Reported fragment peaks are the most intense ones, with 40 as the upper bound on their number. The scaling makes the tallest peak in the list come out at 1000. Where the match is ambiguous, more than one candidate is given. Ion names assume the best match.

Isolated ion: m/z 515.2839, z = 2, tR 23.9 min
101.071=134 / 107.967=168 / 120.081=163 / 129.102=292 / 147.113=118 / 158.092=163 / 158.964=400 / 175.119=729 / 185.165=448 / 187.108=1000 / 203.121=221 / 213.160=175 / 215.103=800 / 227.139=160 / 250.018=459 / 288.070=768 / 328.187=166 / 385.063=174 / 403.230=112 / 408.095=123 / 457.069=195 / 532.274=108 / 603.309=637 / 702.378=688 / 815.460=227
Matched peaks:
mz,ion
175.119,y1
403.230,y3
532.274,y4
603.309,y5
702.378,y6
815.460,y7
215.103,b2
328.187,b3
158.092,y1-NH3
187.108,a2
185.165,internal-VI-CO
213.160,internal-VI
Proposed peptide: DVIVAELDR (prob. 0.99)
Formula: C44H76N12O16; Calculated mass: 1028.5502 Da; Bonds covered: 6 of 8; Protein match: Coatomer subunit epsilon (COPE, F6Z2I1); Organism: Equus caballus; Observed mass: 1028.553 Da; Residues whose order the peaks leave open: D1-V2, L7-D8

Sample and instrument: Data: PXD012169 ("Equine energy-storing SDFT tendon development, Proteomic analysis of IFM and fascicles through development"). Sample organism: Equus caballus. The sample: material: superficial digital flexor tendon interfascicular matrix; time: foetus (6-9 months gestation). Digestion enzyme: trypsin. Acquisition instrument: Q Exactive.